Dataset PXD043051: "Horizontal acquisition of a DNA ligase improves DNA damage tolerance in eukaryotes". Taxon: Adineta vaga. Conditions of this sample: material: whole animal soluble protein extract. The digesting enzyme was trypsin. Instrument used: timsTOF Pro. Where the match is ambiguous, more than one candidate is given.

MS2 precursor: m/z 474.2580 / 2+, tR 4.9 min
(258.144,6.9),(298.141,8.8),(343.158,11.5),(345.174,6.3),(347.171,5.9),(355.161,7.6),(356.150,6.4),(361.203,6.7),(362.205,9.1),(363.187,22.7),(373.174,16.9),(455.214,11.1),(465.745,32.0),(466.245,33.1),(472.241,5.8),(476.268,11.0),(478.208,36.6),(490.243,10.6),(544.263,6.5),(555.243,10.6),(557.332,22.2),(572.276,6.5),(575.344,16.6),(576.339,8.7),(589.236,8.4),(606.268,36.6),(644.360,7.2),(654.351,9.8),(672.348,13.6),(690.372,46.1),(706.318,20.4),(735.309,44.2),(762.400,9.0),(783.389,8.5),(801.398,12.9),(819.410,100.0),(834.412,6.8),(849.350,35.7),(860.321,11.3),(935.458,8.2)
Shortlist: {"KEDVLSEK": "99%"}
Elemental formula: C40H70N10O16
Precursor neutral mass: 946.501 Da
Stretches of unproven order: none
Marked peaks: 258.14 (b2) | 345.17 (a3) | 355.16 (b3-H2O) | 356.15 (b3-NH3) | 363.19 (y3) | 373.17 (b3) | 455.21 (b4-NH3) | 465.75 (parent-NH3^2) | 466.25 (parent-NH3^2+i) | 472.24 (b4) | 476.27 (y4) | 557.33 (y5-H2O) | 575.34 (y5) | 644.36 (a6) | 654.35 (b6-H2O) | 672.35 (b6) | 690.37 (y6) | 783.39 (b7-H2O) | 801.40 (b7) | 819.41 (y7)